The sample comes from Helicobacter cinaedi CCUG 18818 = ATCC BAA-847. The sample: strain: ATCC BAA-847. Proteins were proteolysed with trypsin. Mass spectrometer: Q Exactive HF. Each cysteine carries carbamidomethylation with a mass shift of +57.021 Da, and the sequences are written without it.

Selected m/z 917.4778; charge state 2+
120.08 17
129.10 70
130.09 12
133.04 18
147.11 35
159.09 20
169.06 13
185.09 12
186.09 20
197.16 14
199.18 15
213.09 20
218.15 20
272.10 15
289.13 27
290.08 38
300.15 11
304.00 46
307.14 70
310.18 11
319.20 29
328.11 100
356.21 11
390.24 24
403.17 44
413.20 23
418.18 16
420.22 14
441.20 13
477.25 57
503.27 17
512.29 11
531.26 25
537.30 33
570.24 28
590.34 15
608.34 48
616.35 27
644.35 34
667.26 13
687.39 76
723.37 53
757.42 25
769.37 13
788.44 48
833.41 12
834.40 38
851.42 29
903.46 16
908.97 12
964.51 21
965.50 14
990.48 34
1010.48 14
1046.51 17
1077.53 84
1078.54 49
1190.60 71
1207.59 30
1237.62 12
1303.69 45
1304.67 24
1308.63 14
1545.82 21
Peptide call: KCEILLSSDTPIGLCK
Reliability: 99%
Elemental formula: C78H136N20O26S2; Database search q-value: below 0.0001; Observed mass: 1832.941 Da; Residues whose order the peaks leave open: K1-C2
Marked peaks:
1077.53 → y10
687.39 → y6
1190.60 → y11
129.10 → y1-H2O
307.14 → y2
477.25 → y4
788.44 → y7
1303.69 → y12
403.17 → int(CEI)
290.08 → int(CE)
147.11 → y1
644.35 → b5
990.48 → y9
289.13 → b2
616.35 → a5
757.42 → b6
531.26 → b4
1545.82 → y14
133.04 → immonium C(cam)
1046.51 → b9
503.27 → a4
903.46 → y8
418.18 → b3
590.34 → y5
272.10 → b2-NH3
420.22 → y3
908.97 → precursor-NH3++
130.09 → y1-NH3
356.21 → int(EIL)